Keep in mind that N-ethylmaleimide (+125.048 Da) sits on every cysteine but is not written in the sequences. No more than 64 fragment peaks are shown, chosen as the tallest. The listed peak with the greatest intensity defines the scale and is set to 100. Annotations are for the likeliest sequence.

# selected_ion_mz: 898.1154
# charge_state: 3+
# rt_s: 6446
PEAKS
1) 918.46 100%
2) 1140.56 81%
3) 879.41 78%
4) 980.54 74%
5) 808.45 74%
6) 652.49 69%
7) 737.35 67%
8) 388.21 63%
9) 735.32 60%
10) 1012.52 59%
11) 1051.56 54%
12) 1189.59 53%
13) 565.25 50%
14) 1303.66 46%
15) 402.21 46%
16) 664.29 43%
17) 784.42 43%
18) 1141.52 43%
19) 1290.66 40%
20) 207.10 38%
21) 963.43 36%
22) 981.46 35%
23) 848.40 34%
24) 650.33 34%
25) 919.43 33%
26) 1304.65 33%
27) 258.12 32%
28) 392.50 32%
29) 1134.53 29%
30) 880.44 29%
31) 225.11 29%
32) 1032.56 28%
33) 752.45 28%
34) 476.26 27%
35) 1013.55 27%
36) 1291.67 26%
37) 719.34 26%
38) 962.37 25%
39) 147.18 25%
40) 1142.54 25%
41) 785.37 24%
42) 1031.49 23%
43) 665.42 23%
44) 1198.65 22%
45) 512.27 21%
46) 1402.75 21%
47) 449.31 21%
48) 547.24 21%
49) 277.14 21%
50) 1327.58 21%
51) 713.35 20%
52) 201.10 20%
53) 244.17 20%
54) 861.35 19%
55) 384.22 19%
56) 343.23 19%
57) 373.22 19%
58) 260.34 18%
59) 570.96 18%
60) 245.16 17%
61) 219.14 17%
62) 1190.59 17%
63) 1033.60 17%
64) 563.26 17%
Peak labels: 147.18 = y1 +K, 260.34 = y2 +I, 373.22 = y3 +L, 861.35 = y7, 918.46 = y8 +G, 1031.49 = y9 +I, 1189.59 = y11 +GT, 1290.66 = y12 +T, 512.27 = b4, 713.35 = b6 +SN, 784.42 = b7 +A, 449.31 = b8 2+ +I, 1012.52 = b9 +D, 1140.56 = b10 +Q, 570.96 = b10 2+, 1303.66 = b11 +Y, 652.49 = b11 2+, 1402.75 = b12 +V, 752.45 = b13 2+ +T, 785.37 = b7 isotope, 919.43 = y8 isotope, 1141.52 = b10 isotope, 1190.59 = y11 isotope, 1291.67 = y12 isotope, 1304.65 = b11 isotope
Proposed peptides:
1) (ac)-RAEISNAIDQYVTGTIGEDEDLIK	likely
Neutral mass: 2691.324 Da

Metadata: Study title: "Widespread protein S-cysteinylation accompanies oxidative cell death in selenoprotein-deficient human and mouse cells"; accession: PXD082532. The study covers Homo sapiens and Mus musculus. The proteins had been digested by trypsin. Precursors were fragmented using HCD; instrument: Orbitrap Fusion Lumos. MS2 resolution: low (0.5 m/z tolerance).